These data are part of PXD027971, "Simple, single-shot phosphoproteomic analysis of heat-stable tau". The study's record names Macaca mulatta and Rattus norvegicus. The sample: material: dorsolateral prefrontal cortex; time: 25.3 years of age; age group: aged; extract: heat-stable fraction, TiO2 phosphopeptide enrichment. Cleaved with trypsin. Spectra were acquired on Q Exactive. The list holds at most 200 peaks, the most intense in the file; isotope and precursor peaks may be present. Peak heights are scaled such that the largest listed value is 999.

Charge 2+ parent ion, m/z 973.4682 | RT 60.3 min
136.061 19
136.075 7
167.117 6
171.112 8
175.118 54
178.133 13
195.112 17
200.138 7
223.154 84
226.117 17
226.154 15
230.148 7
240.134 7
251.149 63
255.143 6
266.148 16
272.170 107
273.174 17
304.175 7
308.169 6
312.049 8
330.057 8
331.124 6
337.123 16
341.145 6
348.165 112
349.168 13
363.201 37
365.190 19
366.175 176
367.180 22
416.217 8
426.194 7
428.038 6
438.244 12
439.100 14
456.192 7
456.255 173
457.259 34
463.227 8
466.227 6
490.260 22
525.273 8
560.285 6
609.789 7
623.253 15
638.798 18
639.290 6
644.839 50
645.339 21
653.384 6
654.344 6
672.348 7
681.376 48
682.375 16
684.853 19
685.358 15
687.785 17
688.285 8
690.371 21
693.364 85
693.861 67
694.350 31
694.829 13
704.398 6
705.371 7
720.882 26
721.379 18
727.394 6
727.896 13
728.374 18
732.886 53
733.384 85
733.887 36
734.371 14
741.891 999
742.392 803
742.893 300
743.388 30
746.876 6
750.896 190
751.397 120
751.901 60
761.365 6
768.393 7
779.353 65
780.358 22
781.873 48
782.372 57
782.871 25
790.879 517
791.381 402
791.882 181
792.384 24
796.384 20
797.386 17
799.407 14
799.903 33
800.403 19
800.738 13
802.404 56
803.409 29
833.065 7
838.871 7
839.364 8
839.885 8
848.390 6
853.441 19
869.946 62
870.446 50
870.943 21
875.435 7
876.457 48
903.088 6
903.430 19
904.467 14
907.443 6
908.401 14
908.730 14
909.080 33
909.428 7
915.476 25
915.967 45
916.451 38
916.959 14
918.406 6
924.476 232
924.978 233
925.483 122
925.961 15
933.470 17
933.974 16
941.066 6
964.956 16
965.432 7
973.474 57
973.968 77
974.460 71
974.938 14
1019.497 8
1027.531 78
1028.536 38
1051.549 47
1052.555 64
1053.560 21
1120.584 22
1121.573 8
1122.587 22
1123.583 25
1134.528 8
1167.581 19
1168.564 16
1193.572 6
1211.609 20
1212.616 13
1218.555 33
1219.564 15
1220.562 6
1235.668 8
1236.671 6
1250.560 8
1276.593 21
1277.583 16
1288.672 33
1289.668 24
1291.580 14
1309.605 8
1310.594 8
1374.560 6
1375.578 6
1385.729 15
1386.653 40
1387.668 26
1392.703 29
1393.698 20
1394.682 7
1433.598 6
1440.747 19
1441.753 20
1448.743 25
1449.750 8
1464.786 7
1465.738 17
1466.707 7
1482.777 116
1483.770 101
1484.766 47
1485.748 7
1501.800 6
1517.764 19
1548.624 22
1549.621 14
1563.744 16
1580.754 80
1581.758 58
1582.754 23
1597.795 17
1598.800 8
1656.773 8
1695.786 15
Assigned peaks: 175.118 y1 +R; 272.170 y2 +P; 456.255 y4 +PS; 623.253 y5 +S(ph); 779.353 y6 +R; 1218.555 y10; 609.789 y10^2; 1386.653 y12 +PA; 1580.754 y14 +PP; 790.879 y14^2; 1695.786 y15 +D; 848.390 y15^2; 251.149 b2 +HI; 366.175 b3 +D; 463.227 b4 +P; 560.285 b5 +P; 728.374 b7 +PA; 1052.555 b10 +PVQ; 1167.581 b11 +D; 255.143 y2-17; 438.244 y4-18; 525.273 y5-98; 681.376 y6-98; 1120.584 y10-98; 1288.672 y12-98; 644.839 y12-98^2; 1385.729 y13-98; 693.364 y13-98^2; 1482.777 y14-98; 741.891 y14-98^2; 781.873 y14-18^2; 782.372 y14-17^2; 1597.795 y15-98; 799.407 y15-98^2; 839.885 y15-17^2; 348.165 b3-18; 1392.703 b13-98; 223.154 a2; 964.956 precursor-17^2; 167.117 int(PP-28); 195.112 int(PP); 266.148 int(PPA); 363.201 int(PPPA); 273.174 y2 isotope; 349.168 b3-18 isotope; 367.180 b3 isotope; 457.259 y4 isotope; 645.339 y12-98^2 isotope; 682.375 y6-98 isotope; 693.861 y13-98^2 isotope; 742.392 y14-98^2 isotope; 742.893 y14-98^2 2nd isotope; 743.388 y14-98^2 3rd isotope; 780.358 y6 isotope; 782.871 y14-17^2 isotope; 791.381 y14^2 isotope; 791.882 y14^2 2nd isotope; 792.384 y14^2 3rd isotope; 1053.560 b10 isotope; 1219.564 y10 isotope; 1220.562 y10 2nd isotope; 1289.668 y12-98 isotope; 1387.668 y12 isotope; 1393.698 b13-98 isotope; 1483.770 y14-98 isotope; 1484.766 y14-98 2nd isotope; 1581.758 y14 isotope; 1582.754 y14 2nd isotope; 1598.800 y15-98 isotope
Proposed sequence: HIDPPPAPVQDRS(ph)PSPR - 0.95
PTMs: phosphorylation on S13; Calculated mass: 1944.9207 Da; Mass error: +0.6 ppm; Explained intensity: 64%; Cleavages seen: 11 of 16; Precursor neutral mass: 1944.922 Da; Order taken from the database: H1-I2, P6-A7, P8-Q10, P14-S15